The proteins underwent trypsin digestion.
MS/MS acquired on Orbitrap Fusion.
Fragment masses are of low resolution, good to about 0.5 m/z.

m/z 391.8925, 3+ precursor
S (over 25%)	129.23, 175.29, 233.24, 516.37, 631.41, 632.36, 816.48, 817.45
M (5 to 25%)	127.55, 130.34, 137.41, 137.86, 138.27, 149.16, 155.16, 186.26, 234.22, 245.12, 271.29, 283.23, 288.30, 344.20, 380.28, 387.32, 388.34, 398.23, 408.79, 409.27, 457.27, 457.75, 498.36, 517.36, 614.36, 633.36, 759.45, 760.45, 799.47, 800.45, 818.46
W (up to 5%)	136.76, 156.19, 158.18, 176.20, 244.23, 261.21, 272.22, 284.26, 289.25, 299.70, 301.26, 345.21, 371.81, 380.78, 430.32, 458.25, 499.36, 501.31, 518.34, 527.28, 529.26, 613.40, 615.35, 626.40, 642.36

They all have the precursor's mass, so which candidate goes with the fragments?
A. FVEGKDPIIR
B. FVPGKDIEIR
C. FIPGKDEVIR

C, which is FIPGKDEVIR. Matched b and y ion counts: 5 for A, 5 for B and 12 for C.

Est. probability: 99%
Labelled peaks: y1+ 175.29; y2+ 288.30; y3+ 387.32; y4+ 516.37; y5+ 631.41; y6+ 759.45; y6++ 380.28; y7+ 816.48; y7++ 408.79; y8++ 457.27; b2+ 261.21; y1-NH3+ 158.18; y2-NH3+ 271.29; y4-H2O+ 498.36; y5-H2O+ 613.40; y7-NH3+ 799.47; a2+ 233.24; y3+ M+1 388.34; y4+ M+1 517.36; y5+ M+1 632.36; y7-NH3+ M+1 800.45